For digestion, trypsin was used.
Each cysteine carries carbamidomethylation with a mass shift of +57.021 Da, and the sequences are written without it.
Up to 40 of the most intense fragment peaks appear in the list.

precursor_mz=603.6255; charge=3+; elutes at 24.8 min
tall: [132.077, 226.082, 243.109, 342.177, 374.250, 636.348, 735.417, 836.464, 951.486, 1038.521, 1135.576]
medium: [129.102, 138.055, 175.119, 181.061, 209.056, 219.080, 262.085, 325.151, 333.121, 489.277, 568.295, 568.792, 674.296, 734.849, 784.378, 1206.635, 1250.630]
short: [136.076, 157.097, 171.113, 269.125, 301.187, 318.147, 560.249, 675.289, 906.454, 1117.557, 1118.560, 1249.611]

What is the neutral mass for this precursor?
Result 1807.855 Da; calc: (m/z − 1.00728) × 3.

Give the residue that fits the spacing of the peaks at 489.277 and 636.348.
It works out to 147.071, which fits phenylalanine (F) (residue mass 147.068).

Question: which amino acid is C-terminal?
R, that is, arginine.

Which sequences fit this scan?
NQVAM(ox)NPSN(deam)TVFDAKR 99%

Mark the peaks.
171.113 is internal VA, 175.119 is y(1)+, 219.080 is internal AM(ox), 226.082 is b(2)-NH3+, 243.109 is b(2)+, 262.085 is internal M(ox)N, 318.147 is internal VAM(ox), 325.151 is b(3)-NH3+, 333.121 is internal AM(ox)N, 342.177 is b(3)+, 374.250 is y(3)+, 489.277 is y(4)+, 560.249 is b(5)+, 568.295 is y(10)++, 636.348 is y(5)+, 674.296 is b(6)+, 735.417 is y(6)+, 836.464 is y(7)+, 951.486 is y(8)+, 1038.521 is y(9)+, 1117.557 is y(10)-H2O+, 1118.560 is y(10)-H2O+ 13C, 1135.576 is y(10)+, 1249.611 is y(11)+

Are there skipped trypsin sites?
Cleavage did not occur after K15; the total is 1.

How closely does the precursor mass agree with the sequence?
The m/z should be 603.6247 in theory, so the error is +1.3 ppm.

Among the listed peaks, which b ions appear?
b2, b3, b5 and b6.

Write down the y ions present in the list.
y1, y3, y4, y5, y6, y7, y8, y9, y10 and y11.